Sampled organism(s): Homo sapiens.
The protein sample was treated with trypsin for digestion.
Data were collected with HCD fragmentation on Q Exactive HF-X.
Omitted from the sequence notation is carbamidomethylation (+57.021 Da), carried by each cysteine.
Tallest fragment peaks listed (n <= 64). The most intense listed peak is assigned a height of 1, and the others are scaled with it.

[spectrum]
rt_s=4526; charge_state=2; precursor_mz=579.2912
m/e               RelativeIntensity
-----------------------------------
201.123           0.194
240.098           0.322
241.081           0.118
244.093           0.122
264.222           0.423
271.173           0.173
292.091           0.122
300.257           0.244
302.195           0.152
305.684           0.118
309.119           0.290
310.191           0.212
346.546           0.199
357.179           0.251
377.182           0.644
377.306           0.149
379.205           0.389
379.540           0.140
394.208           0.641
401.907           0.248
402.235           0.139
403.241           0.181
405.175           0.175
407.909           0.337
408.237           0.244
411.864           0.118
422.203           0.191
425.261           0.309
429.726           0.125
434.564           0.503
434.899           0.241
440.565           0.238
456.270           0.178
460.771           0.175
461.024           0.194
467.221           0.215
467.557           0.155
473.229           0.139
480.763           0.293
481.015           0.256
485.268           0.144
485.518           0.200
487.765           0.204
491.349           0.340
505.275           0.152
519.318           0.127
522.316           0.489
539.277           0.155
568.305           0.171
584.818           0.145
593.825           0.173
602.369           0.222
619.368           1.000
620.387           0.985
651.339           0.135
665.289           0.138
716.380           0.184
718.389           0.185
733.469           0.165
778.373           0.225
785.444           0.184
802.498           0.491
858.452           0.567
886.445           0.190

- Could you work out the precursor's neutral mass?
  That works out to 1156.568 Da: (m/z − 1.00728) × 2.

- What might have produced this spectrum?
  EQS(ph)LENLIK(+4)
Match probability: 0.99

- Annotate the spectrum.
  264.22 (y2); 377.31 (y3); 491.35 (y4); 620.39 (y5); 733.47 (y6); 802.50 (y7-H3PO4); 240.10 (b2-H2O); 241.08 (b2-NH3)

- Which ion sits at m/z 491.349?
  That's y4 at m/z 491.349, in other words the last 4 residues (NLIK), charge 1+.

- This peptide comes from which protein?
  Diphthine methyl ester synthase (DPH5, Q9H2P9), residues 169 to 177.